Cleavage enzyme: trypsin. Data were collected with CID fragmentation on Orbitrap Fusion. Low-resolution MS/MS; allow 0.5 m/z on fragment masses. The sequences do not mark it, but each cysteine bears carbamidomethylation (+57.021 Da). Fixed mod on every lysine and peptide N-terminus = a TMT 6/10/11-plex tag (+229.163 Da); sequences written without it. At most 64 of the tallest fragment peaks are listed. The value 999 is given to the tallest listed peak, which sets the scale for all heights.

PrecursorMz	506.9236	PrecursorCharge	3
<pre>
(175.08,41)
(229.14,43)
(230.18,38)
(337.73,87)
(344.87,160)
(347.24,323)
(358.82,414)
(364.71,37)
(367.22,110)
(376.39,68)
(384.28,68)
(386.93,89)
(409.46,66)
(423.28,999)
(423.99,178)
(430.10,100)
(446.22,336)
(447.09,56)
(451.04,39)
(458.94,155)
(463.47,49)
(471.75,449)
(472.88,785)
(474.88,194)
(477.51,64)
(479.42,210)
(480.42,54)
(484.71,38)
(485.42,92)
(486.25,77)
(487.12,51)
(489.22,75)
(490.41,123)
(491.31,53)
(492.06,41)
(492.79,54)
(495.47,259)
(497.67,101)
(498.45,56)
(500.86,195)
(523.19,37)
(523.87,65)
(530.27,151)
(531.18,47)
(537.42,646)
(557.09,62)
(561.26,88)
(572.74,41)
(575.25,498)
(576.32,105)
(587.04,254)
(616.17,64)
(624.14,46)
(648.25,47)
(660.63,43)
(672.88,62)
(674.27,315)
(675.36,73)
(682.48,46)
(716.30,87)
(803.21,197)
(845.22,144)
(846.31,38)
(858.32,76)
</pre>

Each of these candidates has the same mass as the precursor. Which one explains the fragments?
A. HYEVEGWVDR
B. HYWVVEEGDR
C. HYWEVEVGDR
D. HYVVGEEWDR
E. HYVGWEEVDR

Candidate C, HYWEVEVGDR.

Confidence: 99%
What each peak is: [(175.08, "y1"), (347.24, "y3"), (446.22, "y4"), (575.25, "y5"), (674.27, "y6"), (337.73, "y6++"), (495.47, "y8++"), (367.22, "b1"), (530.27, "b2"), (716.30, "b3"), (358.82, "b3++"), (423.28, "b4++"), (472.88, "b5++"), (537.42, "b6++"), (587.04, "b7++"), (672.88, "b9++"), (500.86, "parent-H2O+++"), (447.09, "y4 M+1"), (531.18, "b2 M+1"), (576.32, "y5 M+1"), (675.36, "y6 M+1")]